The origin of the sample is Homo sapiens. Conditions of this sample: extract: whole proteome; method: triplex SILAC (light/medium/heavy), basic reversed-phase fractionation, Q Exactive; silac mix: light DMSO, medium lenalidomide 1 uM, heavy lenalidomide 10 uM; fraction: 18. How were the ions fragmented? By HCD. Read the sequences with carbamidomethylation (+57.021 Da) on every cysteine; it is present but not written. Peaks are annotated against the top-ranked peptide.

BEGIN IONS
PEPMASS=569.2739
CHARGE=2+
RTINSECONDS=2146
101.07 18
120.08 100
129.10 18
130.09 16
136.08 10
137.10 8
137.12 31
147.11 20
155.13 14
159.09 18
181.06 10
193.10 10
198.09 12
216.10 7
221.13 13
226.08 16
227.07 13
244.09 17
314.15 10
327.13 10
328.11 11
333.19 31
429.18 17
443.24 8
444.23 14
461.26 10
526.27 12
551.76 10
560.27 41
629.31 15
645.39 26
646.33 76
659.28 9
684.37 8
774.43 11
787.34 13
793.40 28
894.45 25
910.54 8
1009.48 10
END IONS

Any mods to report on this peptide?
No, none to report.

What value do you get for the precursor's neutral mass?
1136.533 Da. Working: subtract the proton mass 1.00728 from the m/z, then multiply by 2.

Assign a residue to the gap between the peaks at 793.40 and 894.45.
The observed gap, 101.05, agrees with the residue mass of threonine (T), 101.05.

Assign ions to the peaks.
120.08 immonium F
646.33 y5
560.27 precursor-18(2+)
333.19 y2
793.40 y6
894.45 y7
147.11 y1
159.09 immonium W
129.10 y1-18
101.07 a1
244.09 b2
226.08 b2-18
130.09 y1-17
629.31 y5-17
444.23 y3-17
227.07 b2-17
787.34 b7-18
328.11 b3-17
1009.48 y8
314.15 internal-GQQ
327.13 b3-18
659.28 b6-18
443.24 y3-18
216.10 a2

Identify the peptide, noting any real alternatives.
QDTFGQQWK
Assignment confidence: 99%

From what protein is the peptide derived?
Heterogeneous nuclear ribonucleoprotein Q (SYNCRIP, O60506), residues 615 to 623.

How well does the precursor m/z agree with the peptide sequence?
That is an error of +7.2 ppm, since the calculated m/z is 569.2698.

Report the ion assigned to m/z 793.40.
That peak, m/z 793.40, is y6: the last 6 residues (FGQQWK), charge 1+.

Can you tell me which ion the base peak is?
m/z 120.08 is labelled immonium F, which refers to the immonium ion of phenylalanine.